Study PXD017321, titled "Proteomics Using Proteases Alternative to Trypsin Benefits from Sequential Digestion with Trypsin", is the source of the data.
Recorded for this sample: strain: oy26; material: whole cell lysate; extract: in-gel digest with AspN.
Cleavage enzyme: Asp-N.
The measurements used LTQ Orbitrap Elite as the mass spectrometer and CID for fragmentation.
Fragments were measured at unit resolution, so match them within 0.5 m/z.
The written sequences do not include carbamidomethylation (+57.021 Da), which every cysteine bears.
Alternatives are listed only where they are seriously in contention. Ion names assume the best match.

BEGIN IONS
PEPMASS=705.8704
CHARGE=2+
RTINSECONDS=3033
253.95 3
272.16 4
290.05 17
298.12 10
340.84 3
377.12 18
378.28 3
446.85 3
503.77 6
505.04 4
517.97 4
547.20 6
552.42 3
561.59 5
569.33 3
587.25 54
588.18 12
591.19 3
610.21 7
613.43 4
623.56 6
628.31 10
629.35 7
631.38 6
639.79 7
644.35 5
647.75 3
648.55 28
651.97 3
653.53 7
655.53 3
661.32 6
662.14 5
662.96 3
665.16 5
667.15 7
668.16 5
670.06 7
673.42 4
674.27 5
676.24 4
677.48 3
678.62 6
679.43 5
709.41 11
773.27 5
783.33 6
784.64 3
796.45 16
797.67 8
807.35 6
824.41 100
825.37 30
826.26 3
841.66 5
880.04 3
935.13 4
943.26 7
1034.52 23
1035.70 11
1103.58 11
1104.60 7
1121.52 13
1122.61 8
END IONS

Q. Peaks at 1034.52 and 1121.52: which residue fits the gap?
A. The step is 87.00; serine (S) has residue mass 87.03 and matches it.

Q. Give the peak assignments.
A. 272.16 y3-H2O | 290.05 y3 | 377.12 y4 | 378.28 y4 M+1 | 569.33 y6-H2O | 587.25 y6 | 588.18 y6 M+1 | 610.21 b5-H2O | 628.31 b5 | 648.55 y12 2+ | 783.33 y8 | 796.45 a7 | 807.35 b7-NH3 | 824.41 b7 | 825.37 b7 M+1 | 1034.52 b9 | 1035.70 b9 M+1 | 1103.58 b10-H2O | 1121.52 b10 | 1122.61 b10 M+1

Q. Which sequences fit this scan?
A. DKRNNPVPISPSS (very strong)

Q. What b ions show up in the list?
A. b5, b7, b9 and b10.

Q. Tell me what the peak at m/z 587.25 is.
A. mz=587.25; ion=y6; description=the last 6 residues (PISPSS), charge 1+